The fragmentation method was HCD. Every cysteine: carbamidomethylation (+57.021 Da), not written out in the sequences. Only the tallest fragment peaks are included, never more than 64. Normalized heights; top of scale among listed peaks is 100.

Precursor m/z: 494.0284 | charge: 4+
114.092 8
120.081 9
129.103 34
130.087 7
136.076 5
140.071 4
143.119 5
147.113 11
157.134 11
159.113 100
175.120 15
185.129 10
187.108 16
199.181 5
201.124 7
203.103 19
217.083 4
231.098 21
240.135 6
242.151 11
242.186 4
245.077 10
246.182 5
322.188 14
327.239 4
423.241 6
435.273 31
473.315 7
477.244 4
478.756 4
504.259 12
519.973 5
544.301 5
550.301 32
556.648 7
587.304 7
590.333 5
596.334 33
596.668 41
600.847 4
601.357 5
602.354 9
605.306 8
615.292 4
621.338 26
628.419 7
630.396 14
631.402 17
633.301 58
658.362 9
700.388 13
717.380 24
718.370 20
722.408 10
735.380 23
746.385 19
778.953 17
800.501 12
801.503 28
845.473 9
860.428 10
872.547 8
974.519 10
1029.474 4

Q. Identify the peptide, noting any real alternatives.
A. SVTELKDIIEKDELNVK (0.99)

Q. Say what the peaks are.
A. 147.113 y1, 246.182 y2, 473.315 y4, 602.354 y5, 717.380 y6, 845.473 y7, 423.241 y7++, 974.519 y8, 544.301 y9++, 600.847 y10++, 658.362 y11++, 722.408 y12++, 778.953 y13++, 596.334 y15+++, 187.108 b2, 129.103 y1-H2O, 130.087 y1-NH3, 478.756 y8-H2O++, 159.113 a2, 596.668 y15+++ iso1

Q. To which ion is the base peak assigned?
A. m/z 159.113, ion a2, the first 2 residues (SV), charge 1+, minus CO.

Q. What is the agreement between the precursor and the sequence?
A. Computed m/z 494.0255, giving +5.9 ppm error.